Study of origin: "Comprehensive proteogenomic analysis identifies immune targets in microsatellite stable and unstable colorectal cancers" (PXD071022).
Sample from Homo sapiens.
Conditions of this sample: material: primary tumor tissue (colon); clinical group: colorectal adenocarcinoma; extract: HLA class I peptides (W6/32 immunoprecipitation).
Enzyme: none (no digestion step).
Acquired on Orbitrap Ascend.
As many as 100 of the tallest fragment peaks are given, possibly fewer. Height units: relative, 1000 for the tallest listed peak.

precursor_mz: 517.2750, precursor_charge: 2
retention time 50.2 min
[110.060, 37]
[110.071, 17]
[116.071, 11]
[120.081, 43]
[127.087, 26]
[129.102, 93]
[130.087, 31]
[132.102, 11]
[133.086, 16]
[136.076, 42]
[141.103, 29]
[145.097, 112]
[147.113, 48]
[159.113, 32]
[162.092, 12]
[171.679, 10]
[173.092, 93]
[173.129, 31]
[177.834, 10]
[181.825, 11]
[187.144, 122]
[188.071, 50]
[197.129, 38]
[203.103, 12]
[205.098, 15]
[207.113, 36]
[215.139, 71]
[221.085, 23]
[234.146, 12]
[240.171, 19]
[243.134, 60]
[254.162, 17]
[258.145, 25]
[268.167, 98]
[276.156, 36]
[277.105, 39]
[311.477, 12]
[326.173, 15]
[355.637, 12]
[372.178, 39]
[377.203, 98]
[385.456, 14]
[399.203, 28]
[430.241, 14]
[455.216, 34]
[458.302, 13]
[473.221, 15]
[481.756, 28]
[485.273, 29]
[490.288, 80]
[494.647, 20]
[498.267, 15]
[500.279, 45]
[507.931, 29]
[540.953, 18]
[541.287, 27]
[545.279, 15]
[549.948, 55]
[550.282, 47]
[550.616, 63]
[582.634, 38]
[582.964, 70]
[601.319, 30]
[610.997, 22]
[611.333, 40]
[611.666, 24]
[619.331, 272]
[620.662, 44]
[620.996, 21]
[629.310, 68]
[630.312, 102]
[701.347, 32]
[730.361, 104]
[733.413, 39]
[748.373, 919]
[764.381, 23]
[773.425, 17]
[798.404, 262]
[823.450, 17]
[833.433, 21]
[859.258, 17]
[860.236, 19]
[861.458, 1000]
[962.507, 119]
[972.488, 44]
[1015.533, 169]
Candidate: ATIEELTEK
Confidence: secure, 99%
Molecular formula: C44H76N10O18; Precursor error: +1.5 ppm; Intensity explained: 62%; Backbone bonds with an ion: 8 of 8; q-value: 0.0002; Protein's organism: Homo sapiens; Neutral mass: 1032.535 Da
Labelled peaks: 861.458 -> y7 | 748.373 -> y6 | 619.331 -> y5 | 187.144 -> int TI-CO | 962.507 -> y8 | 145.097 -> a2 | 730.361 -> y6-H2O | 377.203 -> y3 | 268.167 -> b3-H2O | 173.092 -> b2 | 129.102 -> y1-H2O | 490.288 -> y4 | 215.139 -> int TI | 243.134 -> int IE | 147.113 -> y1 | 372.178 -> int IEE | 197.129 -> int TI-H2O | 276.156 -> y2 | 130.087 -> y1-NH3 | 601.319 -> y5-H2O | 481.756 -> y8++ | 258.145 -> y2-H2O | 473.221 -> int TIEE